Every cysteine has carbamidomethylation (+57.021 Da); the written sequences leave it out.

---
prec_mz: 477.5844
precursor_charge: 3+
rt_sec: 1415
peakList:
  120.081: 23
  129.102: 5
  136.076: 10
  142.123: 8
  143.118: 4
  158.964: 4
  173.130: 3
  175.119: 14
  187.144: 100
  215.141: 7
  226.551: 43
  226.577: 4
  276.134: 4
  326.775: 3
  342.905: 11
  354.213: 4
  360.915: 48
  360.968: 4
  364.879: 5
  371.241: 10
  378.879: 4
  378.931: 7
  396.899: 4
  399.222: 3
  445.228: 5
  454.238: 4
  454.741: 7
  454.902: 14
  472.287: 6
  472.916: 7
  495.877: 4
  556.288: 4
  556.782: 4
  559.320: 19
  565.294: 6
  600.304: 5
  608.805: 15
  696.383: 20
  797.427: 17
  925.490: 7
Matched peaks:
- y_1, 175.119
- y_3, 371.241
- y_4, 472.287
- y_5, 559.320
- y_6, 696.383
- y_7, 797.427
- y_7²⁺, 399.222
- y_8, 925.490
- y_10²⁺, 565.294
- y_11²⁺, 608.805
- b_2, 215.141
- y_3-NH3, 354.213
- y_8-H2O²⁺, 454.238
- y_8-NH3²⁺, 454.741
- y_10-H2O²⁺, 556.288
- y_10-NH3²⁺, 556.782
- y_11-NH3²⁺, 600.304
- a_2, 187.144
- int. FQ, 276.134
- F immonium, 120.081
Peptide call: TISGFQTHSTPVR (confidence 0.99)
Molecular formula: C62H99N19O20 | Theoretical neutral mass: 1429.7314 Da | Precursor error: -0.0 ppm | Matched intensity: 59% | Backbone bonds with an ion: 9 of 12 | Precursor neutral mass: 1429.731 Da

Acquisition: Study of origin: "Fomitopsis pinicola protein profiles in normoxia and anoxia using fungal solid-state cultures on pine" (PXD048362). Sample source (organism): Fomitopsis pinicola. The proteins underwent trypsin digestion. MS/MS acquired on Orbitrap Exploris 480.